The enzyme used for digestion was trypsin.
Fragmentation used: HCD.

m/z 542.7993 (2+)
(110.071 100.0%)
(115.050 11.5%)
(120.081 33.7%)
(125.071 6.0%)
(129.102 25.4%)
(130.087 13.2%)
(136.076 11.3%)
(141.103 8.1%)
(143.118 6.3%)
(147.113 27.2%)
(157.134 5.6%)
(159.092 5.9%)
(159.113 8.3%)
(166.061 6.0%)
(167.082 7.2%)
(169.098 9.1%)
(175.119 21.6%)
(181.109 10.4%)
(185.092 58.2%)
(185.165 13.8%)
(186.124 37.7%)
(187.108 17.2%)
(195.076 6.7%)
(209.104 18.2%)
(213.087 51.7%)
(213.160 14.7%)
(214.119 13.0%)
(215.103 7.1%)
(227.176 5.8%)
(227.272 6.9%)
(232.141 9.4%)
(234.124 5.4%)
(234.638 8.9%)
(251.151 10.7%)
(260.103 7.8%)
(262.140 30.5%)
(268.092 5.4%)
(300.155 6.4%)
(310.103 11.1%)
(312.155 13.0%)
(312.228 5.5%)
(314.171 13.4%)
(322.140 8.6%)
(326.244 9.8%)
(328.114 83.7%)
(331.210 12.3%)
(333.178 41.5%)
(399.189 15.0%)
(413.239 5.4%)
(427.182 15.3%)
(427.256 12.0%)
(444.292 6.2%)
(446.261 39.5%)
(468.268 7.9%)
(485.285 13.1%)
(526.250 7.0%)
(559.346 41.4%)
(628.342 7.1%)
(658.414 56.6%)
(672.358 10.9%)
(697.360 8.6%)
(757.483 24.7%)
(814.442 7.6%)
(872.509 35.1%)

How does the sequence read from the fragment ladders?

With m/z 542.7993 and charge 2+, the precursor has a neutral mass of 1083.584 Da.

y ions read from the C-terminal end; the starting point is water plus a proton (19.018):
y1 147.113: +128.095 = K
y2 262.140: +115.027 = D
y3 333.178: +71.038 = A
y4 446.261: +113.083 = L/I
y5 559.346: +113.085 = L/I
y6 658.414: +99.068 = V
y7 757.483: +99.069 = V
y8 872.509: +115.026 = D
Mass difference, last y ion to MH+: 212.08 = perhaps D + P (order unknown)

Reading from the N-terminal end, the b series starts at a proton (1.007):
b2 213.087: +212.080 = perhaps D + P (order unknown)
b3 328.114: +115.027 = D
b4 427.182: +99.068 = V
b5 526.250: +99.068 = V

These steps get as far as [212.080]DVVLLADK, leaving the gaps open. Read L as L or I.

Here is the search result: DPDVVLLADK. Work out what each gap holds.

DP weighs 212.080, for the gap of 212.080.
Its calculated mass is 1083.581 Da, and the precursor gives 1083.584.

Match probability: 99%
Peak annotations: {"y(1)-H2O": 129.102, "y(1)-NH3": 130.087, "y(1)": 147.113, "a(2)": 185.092, "VL-CO internal": 185.165, "DV-CO internal": 187.108, "b(2)-H2O": 195.076, "b(2)": 213.087, "VL internal": 213.160, "DV internal": 215.103, "LL internal": 227.176, "y(2)": 262.140, "LAD internal": 300.155, "b(3)-H2O": 310.103, "PDV internal": 312.155, "VVL internal": 312.228, "DVV internal": 314.171, "VLL internal": 326.244, "b(3)": 328.114, "y(3)": 333.178, "a(4)": 399.189, "LLAD internal": 413.239, "b(4)": 427.182, "DVVL internal": 427.256, "y(4)": 446.261, "y(9)^2+": 485.285, "b(5)": 526.250, "y(5)": 559.346, "y(6)": 658.414, "y(7)": 757.483, "y(8)": 872.509}